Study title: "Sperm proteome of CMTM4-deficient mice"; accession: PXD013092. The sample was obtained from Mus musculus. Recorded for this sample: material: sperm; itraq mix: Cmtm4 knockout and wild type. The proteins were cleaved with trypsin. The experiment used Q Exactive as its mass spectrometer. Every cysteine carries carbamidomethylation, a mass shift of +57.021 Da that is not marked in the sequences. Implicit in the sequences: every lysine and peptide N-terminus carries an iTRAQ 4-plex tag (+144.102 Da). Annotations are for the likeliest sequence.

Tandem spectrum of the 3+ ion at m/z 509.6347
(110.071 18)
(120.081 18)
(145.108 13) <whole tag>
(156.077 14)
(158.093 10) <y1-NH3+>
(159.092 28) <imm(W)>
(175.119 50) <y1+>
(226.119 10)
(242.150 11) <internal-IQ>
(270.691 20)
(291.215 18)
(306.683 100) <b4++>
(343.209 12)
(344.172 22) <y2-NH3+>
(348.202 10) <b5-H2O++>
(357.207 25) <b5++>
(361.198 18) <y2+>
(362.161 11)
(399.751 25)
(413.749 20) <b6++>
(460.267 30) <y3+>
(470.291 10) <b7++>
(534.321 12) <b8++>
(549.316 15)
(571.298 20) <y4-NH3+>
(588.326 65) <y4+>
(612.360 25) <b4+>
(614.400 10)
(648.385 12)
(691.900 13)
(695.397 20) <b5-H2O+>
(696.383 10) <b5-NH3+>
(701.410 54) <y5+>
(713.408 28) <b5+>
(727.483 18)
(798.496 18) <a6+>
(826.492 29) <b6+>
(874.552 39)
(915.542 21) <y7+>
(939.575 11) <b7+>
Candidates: {"VRPDTIIQVWR": "99%"}
Mods: only the fixed ones | Calculated mass: 1525.8851 Da | Precursor error: -1.8 ppm | Share of listed intensity explained: 72% | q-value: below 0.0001 | Protein match: Beta-hexosaminidase subunit alpha (Hexa, P29416) | Taxon: Mus musculus | Measured neutral mass: 1525.882 Da